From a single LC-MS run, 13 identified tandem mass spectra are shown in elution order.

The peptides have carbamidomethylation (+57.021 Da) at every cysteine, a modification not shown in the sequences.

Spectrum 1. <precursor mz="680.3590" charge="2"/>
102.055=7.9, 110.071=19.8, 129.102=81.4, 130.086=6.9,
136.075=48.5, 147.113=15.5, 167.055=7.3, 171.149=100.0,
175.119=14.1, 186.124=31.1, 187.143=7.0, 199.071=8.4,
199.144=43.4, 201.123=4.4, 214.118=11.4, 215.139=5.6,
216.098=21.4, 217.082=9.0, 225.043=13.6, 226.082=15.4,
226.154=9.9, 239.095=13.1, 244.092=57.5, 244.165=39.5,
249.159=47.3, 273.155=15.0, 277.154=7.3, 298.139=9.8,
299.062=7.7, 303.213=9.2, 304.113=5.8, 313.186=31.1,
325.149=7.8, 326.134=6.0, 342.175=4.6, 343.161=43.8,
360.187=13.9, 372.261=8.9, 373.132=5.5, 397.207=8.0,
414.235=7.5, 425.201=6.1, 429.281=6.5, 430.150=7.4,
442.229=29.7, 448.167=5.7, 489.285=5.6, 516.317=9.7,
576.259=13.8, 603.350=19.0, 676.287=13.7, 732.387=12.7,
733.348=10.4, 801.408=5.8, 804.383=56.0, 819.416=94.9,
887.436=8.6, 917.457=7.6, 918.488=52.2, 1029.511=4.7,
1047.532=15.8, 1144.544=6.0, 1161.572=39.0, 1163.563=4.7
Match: VVNEVSESSGKPK (0.99)
PTMs: none; Calculated monoisotopic mass: 1358.7042 Da; Share of listed intensity explained: 71%
Annotation: [(147.113, "y(1)"), (244.165, "y(2)"), (372.261, "y(3)"), (429.281, "y(4)"), (516.317, "y(5)"), (603.350, "y(6)"), (732.387, "y(7)"), (819.416, "y(8)"), (918.488, "y(9)"), (1047.532, "y(10)"), (1161.572, "y(11)"), (199.144, "b(2)"), (313.186, "b(3)"), (442.229, "b(4)"), (129.102, "y(1)-H2O"), (130.086, "y(1)-NH3"), (226.154, "y(2)-H2O"), (801.408, "y(8)-H2O"), (1029.511, "y(10)-H2O"), (1144.544, "y(11)-NH3"), (425.201, "b(4)-NH3"), (171.149, "a(2)"), (414.235, "a(4)"), (186.124, "int. GK"), (199.071, "int. SE-H2O"), (214.118, "int. VN"), (216.098, "int. NE-CO"), (217.082, "int. SE"), (226.082, "int. NE-H2O"), (244.092, "int. NE"), (273.155, "int. SGK"), (304.113, "int. SES"), (325.149, "int. VNE-H2O"), (343.161, "int. VNE"), (360.187, "int. SSGK"), (102.055, "imm(E)")]

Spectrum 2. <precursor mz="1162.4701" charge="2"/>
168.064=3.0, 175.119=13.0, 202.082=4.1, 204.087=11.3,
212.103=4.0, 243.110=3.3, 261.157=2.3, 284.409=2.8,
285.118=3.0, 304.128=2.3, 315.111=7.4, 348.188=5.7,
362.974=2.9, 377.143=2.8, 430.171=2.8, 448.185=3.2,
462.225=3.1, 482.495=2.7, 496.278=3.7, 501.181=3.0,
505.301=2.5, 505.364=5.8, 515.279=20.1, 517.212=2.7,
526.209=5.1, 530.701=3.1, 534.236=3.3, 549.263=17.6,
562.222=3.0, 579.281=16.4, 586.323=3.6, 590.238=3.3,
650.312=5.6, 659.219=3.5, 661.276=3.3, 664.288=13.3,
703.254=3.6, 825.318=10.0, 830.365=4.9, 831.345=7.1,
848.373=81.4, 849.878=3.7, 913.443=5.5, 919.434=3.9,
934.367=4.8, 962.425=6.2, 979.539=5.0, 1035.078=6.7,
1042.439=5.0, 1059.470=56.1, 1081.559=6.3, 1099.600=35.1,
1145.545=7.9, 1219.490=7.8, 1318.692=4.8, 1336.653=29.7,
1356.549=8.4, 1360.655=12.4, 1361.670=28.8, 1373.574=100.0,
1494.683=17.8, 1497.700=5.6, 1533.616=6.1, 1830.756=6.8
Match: AGNSYGGPSCPGCPNPSDSNSNK (0.99)
PTMs: only the fixed ones; Calculated monoisotopic mass: 2322.9230 Da; Share of listed intensity explained: 51%; Protein match: Copper transport protein (G4V8W2)
Annotation: [(261.157, "y(2)"), (348.188, "y(3)"), (462.225, "y(4)"), (549.263, "y(5)"), (664.288, "y(6)"), (848.373, "y(8)"), (962.425, "y(9)"), (1059.470, "y(10)"), (1219.490, "y(11)"), (1373.574, "y(13)"), (1533.616, "y(14)"), (243.110, "b(3)"), (830.365, "y(8)-H2O"), (831.345, "y(8)-NH3"), (1042.439, "y(10)-NH3"), (1356.549, "y(13)-NH3"), (202.082, "int. NS"), (212.103, "int. PN"), (315.111, "int. CPG"), (526.209, "int. PGCPN")]

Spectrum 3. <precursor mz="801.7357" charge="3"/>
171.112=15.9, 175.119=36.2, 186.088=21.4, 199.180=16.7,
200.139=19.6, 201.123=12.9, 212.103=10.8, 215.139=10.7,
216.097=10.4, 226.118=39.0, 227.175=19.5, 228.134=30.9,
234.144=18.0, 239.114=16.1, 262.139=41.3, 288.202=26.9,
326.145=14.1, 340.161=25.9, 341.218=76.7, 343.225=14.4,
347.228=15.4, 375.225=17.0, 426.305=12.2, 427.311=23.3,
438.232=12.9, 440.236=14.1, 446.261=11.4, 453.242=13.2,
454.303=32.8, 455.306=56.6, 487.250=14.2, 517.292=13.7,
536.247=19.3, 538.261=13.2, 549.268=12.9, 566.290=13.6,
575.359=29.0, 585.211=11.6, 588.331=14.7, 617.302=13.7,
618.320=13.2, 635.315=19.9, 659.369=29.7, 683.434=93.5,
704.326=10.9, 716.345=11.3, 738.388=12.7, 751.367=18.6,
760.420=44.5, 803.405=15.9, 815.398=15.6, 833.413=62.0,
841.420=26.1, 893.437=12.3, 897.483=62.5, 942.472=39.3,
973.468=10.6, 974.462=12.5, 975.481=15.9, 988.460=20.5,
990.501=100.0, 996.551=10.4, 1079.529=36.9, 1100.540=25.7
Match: TPPPPQSQPQNIQPNNVQYQK (0.90)
PTMs: none; Calculated monoisotopic mass: 2402.1979 Da; Share of listed intensity explained: 19%
Annotation: [(438.232, "y(3)"), (566.290, "y(4)"), (893.437, "y(7)"), (990.501, "y(8)"), (618.320, "b(6)"), (833.413, "b(8)"), (549.268, "y(4)-NH3"), (973.468, "y(8)-NH3"), (841.420, "y(14)-NH3++"), (815.398, "b(8)-H2O"), (171.112, "a(2)")]
Probable co-eluting peptide: NADM[Oxidation]HEDM[Oxidation]QETAVHTAAAALDK (3+), giving b(2) 186.088, y(2) 262.139, y(4) 446.261, y(5) 517.292, y(6) 588.331, y(7) 659.369, y(8) 760.420

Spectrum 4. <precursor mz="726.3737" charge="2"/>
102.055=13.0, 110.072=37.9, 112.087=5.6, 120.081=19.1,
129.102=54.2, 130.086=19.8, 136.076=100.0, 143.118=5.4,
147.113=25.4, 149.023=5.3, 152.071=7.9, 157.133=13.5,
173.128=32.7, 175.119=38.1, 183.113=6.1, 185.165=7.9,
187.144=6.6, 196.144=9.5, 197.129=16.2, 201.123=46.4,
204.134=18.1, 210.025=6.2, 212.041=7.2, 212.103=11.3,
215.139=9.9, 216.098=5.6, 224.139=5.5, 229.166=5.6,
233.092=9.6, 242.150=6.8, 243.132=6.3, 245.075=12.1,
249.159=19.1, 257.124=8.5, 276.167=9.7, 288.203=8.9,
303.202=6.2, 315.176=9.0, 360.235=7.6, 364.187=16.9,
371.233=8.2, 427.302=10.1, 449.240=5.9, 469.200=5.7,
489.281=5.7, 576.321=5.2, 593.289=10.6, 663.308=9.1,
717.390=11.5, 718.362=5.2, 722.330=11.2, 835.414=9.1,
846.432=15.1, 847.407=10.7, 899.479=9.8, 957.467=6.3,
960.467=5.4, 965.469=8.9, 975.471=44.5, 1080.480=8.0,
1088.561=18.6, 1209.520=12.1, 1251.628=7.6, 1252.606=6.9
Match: SLYIEEEVEGRK (0.99)
PTMs: none; Calculated monoisotopic mass: 1450.7304 Da; Share of listed intensity explained: 48%; Protein match: LTD domain-containing protein (A0A5K4FFR4)
Annotation: [(147.113, "y(1)"), (360.235, "y(3)"), (489.281, "y(4)"), (717.390, "y(6)"), (846.432, "y(7)"), (975.471, "y(8)"), (1088.561, "y(9)"), (1251.628, "y(10)"), (201.123, "b(2)"), (364.187, "b(3)"), (129.102, "y(1)-H2O"), (130.086, "y(1)-NH3"), (957.467, "y(8)-H2O"), (183.113, "b(2)-H2O"), (173.128, "a(2)"), (102.055, "imm(E)"), (112.087, "imm(R-NH3)"), (136.076, "imm(Y)")]

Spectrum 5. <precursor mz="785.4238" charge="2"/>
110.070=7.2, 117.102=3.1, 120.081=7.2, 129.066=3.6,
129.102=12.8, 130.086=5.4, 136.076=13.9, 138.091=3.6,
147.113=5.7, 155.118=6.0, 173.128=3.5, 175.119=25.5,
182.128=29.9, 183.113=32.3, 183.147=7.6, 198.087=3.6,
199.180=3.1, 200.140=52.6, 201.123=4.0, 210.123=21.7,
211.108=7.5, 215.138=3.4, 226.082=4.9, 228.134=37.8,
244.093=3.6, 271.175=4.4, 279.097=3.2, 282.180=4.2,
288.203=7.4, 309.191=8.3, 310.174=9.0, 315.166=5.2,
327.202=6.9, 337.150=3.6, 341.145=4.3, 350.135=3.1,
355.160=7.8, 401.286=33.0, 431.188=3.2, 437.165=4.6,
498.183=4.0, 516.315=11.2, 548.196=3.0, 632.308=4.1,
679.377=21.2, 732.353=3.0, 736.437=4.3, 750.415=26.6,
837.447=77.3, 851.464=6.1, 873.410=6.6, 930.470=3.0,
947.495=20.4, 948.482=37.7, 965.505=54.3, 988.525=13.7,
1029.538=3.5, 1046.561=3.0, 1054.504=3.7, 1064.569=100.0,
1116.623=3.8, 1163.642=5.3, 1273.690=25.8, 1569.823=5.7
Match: [Acetyl]-SNPIKHDVTFLTR (0.85)
PTMs: acetylation on the N-terminus; Calculated monoisotopic mass: 1568.8311 Da; Share of listed intensity explained: 9%; Protein match: Mitochondrial intermembrane space import and assembly protein 40 (G4VA94)
Annotation: [(175.119, "y(1)"), (736.437, "y(6)"), (851.464, "y(7)"), (988.525, "y(8)"), (1116.623, "y(9)"), (244.093, "b(2)"), (341.145, "b(3)"), (226.082, "b(2)-H2O"), (110.070, "imm(H)"), (120.081, "imm(F)")]

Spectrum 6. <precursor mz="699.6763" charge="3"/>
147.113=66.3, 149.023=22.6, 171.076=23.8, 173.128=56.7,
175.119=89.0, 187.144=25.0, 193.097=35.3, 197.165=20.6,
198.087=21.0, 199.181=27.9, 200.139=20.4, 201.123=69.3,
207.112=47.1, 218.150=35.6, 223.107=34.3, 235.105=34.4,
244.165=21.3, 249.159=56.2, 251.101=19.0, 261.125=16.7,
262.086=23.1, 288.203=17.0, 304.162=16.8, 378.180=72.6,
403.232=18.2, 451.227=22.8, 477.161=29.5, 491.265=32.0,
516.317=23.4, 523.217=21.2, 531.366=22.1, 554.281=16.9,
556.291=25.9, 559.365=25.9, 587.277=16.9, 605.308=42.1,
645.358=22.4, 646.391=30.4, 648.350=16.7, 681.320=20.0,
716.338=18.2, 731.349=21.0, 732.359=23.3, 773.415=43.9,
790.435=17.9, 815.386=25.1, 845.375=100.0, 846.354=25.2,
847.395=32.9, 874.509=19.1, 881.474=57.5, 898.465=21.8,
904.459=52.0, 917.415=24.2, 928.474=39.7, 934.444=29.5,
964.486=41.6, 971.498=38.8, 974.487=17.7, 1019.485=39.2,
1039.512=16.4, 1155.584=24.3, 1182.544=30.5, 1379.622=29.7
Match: KVAFISIDCESNQNLCAK (0.99)
PTMs: only the fixed ones; Calculated monoisotopic mass: 2096.0031 Da; Share of listed intensity explained: 25%; Protein match: Putative thioredoxin-like protein (A0A3Q0KNS8)
Annotation: [(147.113, "y(1)"), (218.150, "y(2)"), (378.180, "y(3)"), (491.265, "y(4)"), (605.308, "y(5)"), (934.444, "y(8)"), (559.365, "b(5)"), (646.391, "b(6)"), (874.509, "b(8)"), (200.139, "y(2)-H2O"), (201.123, "y(2)-NH3"), (716.338, "y(6)-NH3"), (917.415, "y(8)-NH3"), (531.366, "a(5)")]

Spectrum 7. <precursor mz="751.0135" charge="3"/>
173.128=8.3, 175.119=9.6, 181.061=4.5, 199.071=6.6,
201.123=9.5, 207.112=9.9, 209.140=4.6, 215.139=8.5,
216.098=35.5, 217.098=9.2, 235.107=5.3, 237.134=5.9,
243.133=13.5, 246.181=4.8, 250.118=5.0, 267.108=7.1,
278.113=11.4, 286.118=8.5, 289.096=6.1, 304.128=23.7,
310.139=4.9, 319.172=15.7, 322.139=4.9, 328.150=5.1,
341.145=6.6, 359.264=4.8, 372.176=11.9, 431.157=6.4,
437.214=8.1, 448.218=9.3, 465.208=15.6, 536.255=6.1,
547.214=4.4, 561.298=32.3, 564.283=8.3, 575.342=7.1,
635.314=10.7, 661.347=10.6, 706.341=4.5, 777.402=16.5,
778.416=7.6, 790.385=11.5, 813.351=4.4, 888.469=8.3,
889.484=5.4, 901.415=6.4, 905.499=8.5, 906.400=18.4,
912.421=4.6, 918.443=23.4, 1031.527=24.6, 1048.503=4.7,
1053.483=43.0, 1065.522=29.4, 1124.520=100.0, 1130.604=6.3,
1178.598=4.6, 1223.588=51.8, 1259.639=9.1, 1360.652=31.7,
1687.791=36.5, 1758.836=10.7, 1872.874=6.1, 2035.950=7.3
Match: TNYNAPTEHVAFETDIEGSR (0.99)
PTMs: none; Calculated monoisotopic mass: 2250.0189 Da; Share of listed intensity explained: 59%
Annotation: [(175.119, "y(1)"), (319.172, "y(3)"), (448.218, "y(4)"), (561.298, "y(5)"), (1053.483, "y(9)"), (1124.520, "y(10)"), (1223.588, "y(11)"), (1360.652, "y(12)"), (1687.791, "y(15)"), (1758.836, "y(16)"), (1872.874, "y(17)"), (2035.950, "y(18)"), (216.098, "b(2)"), (199.071, "b(2)-NH3"), (547.214, "b(5)-NH3"), (209.140, "int. HV-CO"), (215.139, "int. IE-CO"), (237.134, "int. HV"), (243.133, "int. IE"), (250.118, "int. NY-CO"), (267.108, "int. EH"), (278.113, "int. NY"), (310.139, "int. PTE-H2O"), (328.150, "int. PTE"), (437.214, "int. EHVA"), (465.208, "int. PTEH"), (635.314, "int. PTEHVA")]

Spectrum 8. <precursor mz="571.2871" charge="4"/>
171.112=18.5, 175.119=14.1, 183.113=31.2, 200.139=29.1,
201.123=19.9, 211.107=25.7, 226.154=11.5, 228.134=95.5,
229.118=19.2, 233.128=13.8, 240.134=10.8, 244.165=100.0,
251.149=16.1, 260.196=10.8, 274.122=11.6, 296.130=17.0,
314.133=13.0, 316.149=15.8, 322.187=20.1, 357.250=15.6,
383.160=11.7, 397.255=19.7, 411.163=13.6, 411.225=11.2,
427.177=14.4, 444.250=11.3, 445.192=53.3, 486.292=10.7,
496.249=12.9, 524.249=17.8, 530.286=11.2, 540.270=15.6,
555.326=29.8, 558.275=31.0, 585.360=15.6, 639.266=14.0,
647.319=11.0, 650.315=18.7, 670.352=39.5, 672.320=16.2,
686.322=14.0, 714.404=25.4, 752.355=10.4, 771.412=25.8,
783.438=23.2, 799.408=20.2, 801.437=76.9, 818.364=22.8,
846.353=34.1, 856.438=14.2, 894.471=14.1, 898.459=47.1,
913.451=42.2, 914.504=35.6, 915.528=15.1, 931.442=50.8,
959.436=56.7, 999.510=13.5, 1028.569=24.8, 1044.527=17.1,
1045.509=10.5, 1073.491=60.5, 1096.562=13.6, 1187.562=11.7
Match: ICGPDRPYINPTDLDSAHLK (0.99)
PTMs: only the fixed ones; Calculated monoisotopic mass: 2281.1161 Da; Share of listed intensity explained: 22%; Protein match: Putative atlastin (G4VPP5)
Annotation: [(260.196, "y(2)"), (397.255, "y(3)"), (555.326, "y(5)"), (670.352, "y(6)"), (783.438, "y(7)"), (898.459, "y(8)"), (999.510, "y(9)"), (1096.562, "y(10)"), (496.249, "y(13)+++"), (274.122, "b(2)"), (959.436, "b(8)"), (540.270, "y(10)-NH3++"), (931.442, "a(8)")]

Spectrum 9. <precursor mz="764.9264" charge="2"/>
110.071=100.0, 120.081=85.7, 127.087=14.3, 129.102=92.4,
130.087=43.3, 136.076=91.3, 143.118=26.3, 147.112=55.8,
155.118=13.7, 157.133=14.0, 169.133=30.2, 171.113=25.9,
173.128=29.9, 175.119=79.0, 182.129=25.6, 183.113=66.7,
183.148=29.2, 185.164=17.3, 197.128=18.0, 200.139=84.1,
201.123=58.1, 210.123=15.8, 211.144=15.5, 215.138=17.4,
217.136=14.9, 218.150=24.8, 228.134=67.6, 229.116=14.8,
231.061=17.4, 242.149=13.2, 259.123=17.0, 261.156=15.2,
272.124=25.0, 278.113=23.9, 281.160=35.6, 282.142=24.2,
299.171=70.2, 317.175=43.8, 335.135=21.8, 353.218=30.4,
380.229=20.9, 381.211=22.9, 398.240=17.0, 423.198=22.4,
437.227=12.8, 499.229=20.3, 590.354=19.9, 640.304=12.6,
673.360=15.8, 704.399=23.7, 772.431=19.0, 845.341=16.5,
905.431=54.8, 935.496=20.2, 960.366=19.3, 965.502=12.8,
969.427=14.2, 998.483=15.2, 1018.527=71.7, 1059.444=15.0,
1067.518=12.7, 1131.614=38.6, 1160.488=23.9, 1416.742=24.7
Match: QVAVLGGGAWSTAIAK (0.90)
PTMs: none; Calculated monoisotopic mass: 1527.8409 Da; Share of listed intensity explained: 37%
Annotation: [(147.112, "y(1)"), (218.150, "y(2)"), (590.354, "y(6)"), (1018.527, "y(11)"), (1131.614, "y(12)"), (228.134, "b(2)"), (299.171, "b(3)"), (398.240, "b(4)"), (129.102, "y(1)-H2O"), (130.087, "y(1)-NH3"), (201.123, "y(2)-NH3"), (210.123, "b(2)-H2O"), (281.160, "b(3)-H2O"), (282.142, "b(3)-NH3"), (380.229, "b(4)-H2O"), (381.211, "b(4)-NH3"), (200.139, "a(2)")]

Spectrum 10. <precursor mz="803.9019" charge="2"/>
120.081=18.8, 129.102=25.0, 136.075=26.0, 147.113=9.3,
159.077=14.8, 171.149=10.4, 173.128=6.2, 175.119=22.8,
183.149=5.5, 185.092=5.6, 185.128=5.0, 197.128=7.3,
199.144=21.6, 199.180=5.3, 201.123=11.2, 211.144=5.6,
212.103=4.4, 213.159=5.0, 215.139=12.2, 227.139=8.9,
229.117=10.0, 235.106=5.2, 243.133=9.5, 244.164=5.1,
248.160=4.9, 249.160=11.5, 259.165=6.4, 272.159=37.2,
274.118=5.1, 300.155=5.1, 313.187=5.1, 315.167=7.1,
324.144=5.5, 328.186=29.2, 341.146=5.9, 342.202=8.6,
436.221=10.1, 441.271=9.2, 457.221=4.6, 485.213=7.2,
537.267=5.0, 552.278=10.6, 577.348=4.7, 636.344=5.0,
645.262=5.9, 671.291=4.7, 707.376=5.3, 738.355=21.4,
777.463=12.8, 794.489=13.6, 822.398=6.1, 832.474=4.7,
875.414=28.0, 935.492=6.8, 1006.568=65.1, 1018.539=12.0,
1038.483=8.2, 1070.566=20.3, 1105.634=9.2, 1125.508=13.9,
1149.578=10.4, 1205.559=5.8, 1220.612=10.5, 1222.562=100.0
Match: TGLLPSYHWTFER (0.99)
PTMs: none; Calculated monoisotopic mass: 1605.7940 Da; Share of listed intensity explained: 39%; Protein match: Succinate dehydrogenase [ubiquinone] cytochrome b small subunit (G4V6D5)
Annotation: [(175.119, "y(1)"), (552.278, "y(4)"), (738.355, "y(5)"), (875.414, "y(6)"), (1038.483, "y(7)"), (1125.508, "y(8)"), (1222.562, "y(9)"), (159.077, "b(2)"), (272.159, "b(3)"), (244.164, "a(3)"), (485.213, "int. PSYH"), (671.291, "int. PSYHW"), (120.081, "imm(F)"), (136.075, "imm(Y)")]

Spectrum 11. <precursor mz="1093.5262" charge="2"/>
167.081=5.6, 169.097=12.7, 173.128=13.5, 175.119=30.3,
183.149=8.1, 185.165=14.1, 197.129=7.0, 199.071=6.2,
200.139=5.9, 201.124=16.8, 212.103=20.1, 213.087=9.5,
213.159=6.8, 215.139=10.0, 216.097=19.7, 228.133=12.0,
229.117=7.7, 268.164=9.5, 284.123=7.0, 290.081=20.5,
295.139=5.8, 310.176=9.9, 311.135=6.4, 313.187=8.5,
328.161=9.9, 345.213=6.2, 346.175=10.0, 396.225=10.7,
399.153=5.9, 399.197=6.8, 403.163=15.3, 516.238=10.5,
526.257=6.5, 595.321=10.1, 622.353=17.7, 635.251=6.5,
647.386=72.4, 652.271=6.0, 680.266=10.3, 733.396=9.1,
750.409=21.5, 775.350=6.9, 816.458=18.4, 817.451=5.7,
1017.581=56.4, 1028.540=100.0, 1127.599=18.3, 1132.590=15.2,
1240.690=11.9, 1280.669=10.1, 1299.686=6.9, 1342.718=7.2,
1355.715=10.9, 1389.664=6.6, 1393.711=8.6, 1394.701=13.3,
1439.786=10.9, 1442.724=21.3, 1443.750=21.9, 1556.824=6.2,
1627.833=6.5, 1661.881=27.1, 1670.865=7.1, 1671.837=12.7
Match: GGYCELLNFDPAVQAQLYK (0.90)
PTMs: only the fixed ones; Calculated monoisotopic mass: 2185.0514 Da; Share of listed intensity explained: 18%; Protein match: alanine transaminase (G4VPX8)
Annotation: [(310.176, "y(2)"), (622.353, "y(5)"), (750.409, "y(6)"), (1017.581, "y(9)"), (1132.590, "y(10)"), (1393.711, "y(12)"), (680.266, "b(6)"), (733.396, "y(6)-NH3"), (775.350, "b(7)-H2O"), (652.271, "a(6)")]

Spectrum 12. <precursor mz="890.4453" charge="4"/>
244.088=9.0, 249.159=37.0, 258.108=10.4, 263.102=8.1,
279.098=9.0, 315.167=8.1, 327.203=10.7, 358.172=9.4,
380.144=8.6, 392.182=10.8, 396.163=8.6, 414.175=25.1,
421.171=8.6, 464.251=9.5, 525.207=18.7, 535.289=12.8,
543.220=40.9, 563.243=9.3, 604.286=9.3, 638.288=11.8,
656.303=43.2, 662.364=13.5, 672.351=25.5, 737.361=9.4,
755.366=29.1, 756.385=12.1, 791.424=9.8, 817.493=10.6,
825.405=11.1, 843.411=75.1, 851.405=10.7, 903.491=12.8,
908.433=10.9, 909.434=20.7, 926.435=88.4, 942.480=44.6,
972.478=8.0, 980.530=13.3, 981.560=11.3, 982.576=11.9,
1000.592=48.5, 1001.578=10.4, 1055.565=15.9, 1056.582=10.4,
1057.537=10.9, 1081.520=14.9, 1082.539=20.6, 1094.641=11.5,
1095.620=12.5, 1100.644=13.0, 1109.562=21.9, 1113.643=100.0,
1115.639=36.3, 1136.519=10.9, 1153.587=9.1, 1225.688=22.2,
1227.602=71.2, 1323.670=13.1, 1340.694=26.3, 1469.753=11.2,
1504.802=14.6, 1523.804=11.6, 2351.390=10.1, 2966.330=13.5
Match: EFHEIVNGPLSEYLLNSFEIGDIVGNHASMVK (0.90)
PTMs: none; Calculated monoisotopic mass: 3557.7501 Da; Share of listed intensity explained: 51%; Protein match: Adenylyl cyclase-associated protein (G4LVI8)
Annotation: [(464.251, "y(4)"), (535.289, "y(5)"), (672.351, "y(6)"), (843.411, "y(8)"), (942.480, "y(9)"), (1055.565, "y(10)"), (1227.602, "y(12)"), (1340.694, "y(13)"), (1469.753, "y(14)"), (909.434, "y(17)++"), (414.175, "b(3)"), (543.220, "b(4)"), (656.303, "b(5)"), (755.366, "b(6)"), (926.435, "b(8)"), (825.405, "y(8)-H2O"), (1323.670, "y(13)-NH3"), (396.163, "b(3)-H2O"), (525.207, "b(4)-H2O"), (638.288, "b(5)-H2O"), (737.361, "b(6)-H2O"), (851.405, "b(7)-H2O"), (908.433, "b(8)-H2O"), (315.167, "int. LNS"), (327.203, "int. IVN"), (380.144, "int. SEY")]

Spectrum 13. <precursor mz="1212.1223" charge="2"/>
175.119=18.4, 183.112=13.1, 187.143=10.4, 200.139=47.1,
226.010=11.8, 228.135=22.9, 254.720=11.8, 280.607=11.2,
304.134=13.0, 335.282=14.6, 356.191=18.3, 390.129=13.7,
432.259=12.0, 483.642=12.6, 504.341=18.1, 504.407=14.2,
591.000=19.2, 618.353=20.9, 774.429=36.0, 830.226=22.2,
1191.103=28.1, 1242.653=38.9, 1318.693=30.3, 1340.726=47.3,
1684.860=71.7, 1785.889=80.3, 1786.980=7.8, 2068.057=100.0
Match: NLQPSVTLDDVFELFSSVGSLR (0.90)
PTMs: none; Calculated monoisotopic mass: 2422.2380 Da; Share of listed intensity explained: 37%; Protein match: Putative rna and export factor binding protein (A0A3Q0KGX3)
Annotation: [(175.119, "y(1)"), (432.259, "y(4)"), (618.353, "y(6)"), (1340.726, "y(12)"), (2068.057, "y(19)"), (228.135, "b(2)"), (356.191, "b(3)"), (200.139, "a(2)")]

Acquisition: Species: Schistosoma mansoni. Experimental condition: material: male head; time: adult, 45 days after mouse infection; sex: male. Protease used: trypsin.